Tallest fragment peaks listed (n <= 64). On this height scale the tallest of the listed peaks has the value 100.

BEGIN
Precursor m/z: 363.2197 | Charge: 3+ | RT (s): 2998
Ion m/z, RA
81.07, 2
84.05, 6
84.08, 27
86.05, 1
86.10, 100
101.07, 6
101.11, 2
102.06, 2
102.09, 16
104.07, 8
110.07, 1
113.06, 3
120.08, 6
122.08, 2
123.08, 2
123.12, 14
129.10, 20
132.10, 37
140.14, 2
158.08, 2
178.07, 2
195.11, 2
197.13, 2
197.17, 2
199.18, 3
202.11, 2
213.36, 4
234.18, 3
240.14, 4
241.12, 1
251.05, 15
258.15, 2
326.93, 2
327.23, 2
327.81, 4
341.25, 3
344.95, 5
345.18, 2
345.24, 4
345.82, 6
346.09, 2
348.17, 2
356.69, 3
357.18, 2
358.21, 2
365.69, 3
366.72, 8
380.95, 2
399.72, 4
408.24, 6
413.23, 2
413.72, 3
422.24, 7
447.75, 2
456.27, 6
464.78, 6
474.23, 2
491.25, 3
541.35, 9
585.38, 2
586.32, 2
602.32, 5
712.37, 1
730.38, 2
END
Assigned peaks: immonium L/I (86.10), y1 (132.10), immonium K-NH3 (84.08), b7^2 (422.24), immonium E-H2O (84.05), immonium Q (101.07), b5 (602.32), b2-H2O (240.14), b7-NH3^2 (413.72), b6-H2O^2 (356.69), b6^2 (365.69), b4 (474.23), b2 (258.15), b7-H2O^2 (413.23), immonium E (102.06), b3 (345.18), a1 (101.11), b6 (730.38), b6-NH3^2 (357.18), b6-H2O (712.37), b2-NH3 (241.12)
Best candidate: KESEKQLLL
Confidence: confident, 99%
PTMs: none
Elemental formula: C48H86N12O16
Calculated monoisotopic mass: 1086.6285 Da
Precursor error: +8.1 ppm
Intensity explained: 53%
Cleavages seen: 7 of 8
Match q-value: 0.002
Source protein: Vesicle transport protein SEC20 (BNIP1, Q12981)
Location: 70-78
Protein's organism: Homo sapiens
Observed mass: 1086.637 Da
Order not fixed by the main ion series: K1-E2

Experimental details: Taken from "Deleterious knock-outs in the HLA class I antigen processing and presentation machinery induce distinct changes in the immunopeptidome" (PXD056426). Derived from Homo sapiens. Sample details: strain: HAP1; material: cultured cells; extract: HLA class I immunopeptides (W6/32 immunoprecipitation). Enzyme: none (no digestion step). MS2 spectra: HCD, acquired on Q Exactive HF.